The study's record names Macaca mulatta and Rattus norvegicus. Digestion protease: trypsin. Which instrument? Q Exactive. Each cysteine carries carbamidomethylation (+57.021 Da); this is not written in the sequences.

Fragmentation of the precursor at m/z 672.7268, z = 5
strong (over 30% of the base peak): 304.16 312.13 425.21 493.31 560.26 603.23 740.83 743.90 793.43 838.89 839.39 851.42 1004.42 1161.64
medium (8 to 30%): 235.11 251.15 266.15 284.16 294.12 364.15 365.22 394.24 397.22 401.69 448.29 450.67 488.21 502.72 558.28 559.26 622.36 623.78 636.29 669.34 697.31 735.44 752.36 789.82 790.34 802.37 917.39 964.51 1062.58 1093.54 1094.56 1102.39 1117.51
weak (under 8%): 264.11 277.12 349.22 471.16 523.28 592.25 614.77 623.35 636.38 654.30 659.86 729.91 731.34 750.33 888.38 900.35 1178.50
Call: SSHLPTEVIEKPPAVPVSFEISDAKDDS[Phospho]ER - secure, 99%
Explained intensity: 78% | Order taken from the database: S1-H3, P5-E7, K11-P12, P13-A14, P16-V17, S18-I21, S22-D23, A24-D27, E29-R30
Ions assigned: 235.11 int SF, 251.15 int HL, 266.15 int PPA, 277.12 int FE, 284.16 int PVS, 294.12 b3-H2O, 304.16 y2, 312.13 b3, 364.15 int SFE, 365.22 int PPAV, 394.24 int KPPA, 397.22 a4, 401.69 y7-H3PO4++, 425.21 b4, 450.67 y7++, 471.16 y3, 488.21 y4-H3PO4, 502.72 y9-H3PO4++, 559.26 y10-H3PO4++, 592.25 y15+++, 603.23 y5-H3PO4, 623.78 y11-H3PO4++, 659.86 b12++, 669.34 int PTEVIE, 697.31 y12-H3PO4++, 731.34 y6-H3PO4, 740.83 y13-H3PO4++, 743.90 b14++, 752.36 b7, 789.82 y13++, 793.43 b15++, 802.37 y7-H3PO4, 838.89 y15-H3PO4++, 839.39 y15-H3PO4++ isotope, 851.42 b8, 900.35 y7, 917.39 y8-H3PO4, 964.51 b9, 1004.42 y9-H3PO4, 1093.54 b10, 1102.39 y9, 1117.51 y10-H3PO4